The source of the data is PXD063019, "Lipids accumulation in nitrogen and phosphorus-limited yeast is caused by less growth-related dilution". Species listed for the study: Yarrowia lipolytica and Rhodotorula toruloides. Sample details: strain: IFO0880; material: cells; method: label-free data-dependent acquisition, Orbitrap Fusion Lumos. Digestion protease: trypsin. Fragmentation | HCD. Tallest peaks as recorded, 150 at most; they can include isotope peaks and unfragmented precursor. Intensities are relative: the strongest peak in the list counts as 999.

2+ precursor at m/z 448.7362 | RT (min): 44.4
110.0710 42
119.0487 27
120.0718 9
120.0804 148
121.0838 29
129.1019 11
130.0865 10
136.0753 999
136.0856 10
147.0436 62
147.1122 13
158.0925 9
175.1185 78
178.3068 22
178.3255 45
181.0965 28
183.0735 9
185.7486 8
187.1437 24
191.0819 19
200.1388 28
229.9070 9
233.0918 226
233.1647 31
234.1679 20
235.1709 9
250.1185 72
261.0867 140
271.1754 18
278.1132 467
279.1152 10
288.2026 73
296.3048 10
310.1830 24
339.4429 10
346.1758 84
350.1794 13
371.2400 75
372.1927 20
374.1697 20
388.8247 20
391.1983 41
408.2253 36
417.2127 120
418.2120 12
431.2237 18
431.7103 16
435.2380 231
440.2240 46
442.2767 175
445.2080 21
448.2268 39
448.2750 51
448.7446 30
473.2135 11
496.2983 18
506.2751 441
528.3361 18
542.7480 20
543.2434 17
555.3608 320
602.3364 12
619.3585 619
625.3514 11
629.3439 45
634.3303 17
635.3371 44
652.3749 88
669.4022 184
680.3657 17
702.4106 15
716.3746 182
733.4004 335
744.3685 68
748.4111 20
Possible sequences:
#1 YNLAM(+15.99)LR (0.95)
Modifications: oxidation on M5 | Elemental formula: C39H65N11O11S | Intensity explained: 73% | Bonds covered: 6 of 6 | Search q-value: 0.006 | Precursor neutral mass: 895.458 Da | Order not fixed by the main ion series: none
Marked peaks:
136.0753	imm(Y)
158.0925	y1-17
175.1185	y1
250.1185	a2
261.0867	b2-17
271.1754	y2-17
278.1132	b2
279.1152	b2 13C
288.2026	y2
310.1830	y5(2+)
371.2400	y3-64
374.1697	b3-17
391.1983	b3
435.2380	y3
440.2240	parent-17(2+)
442.2767	y4-64
445.2080	b4-17
506.2751	y4
555.3608	y5-64
602.3364	y5-17
619.3585	y5
669.4022	y6-64
716.3746	y6-17
733.4004	y6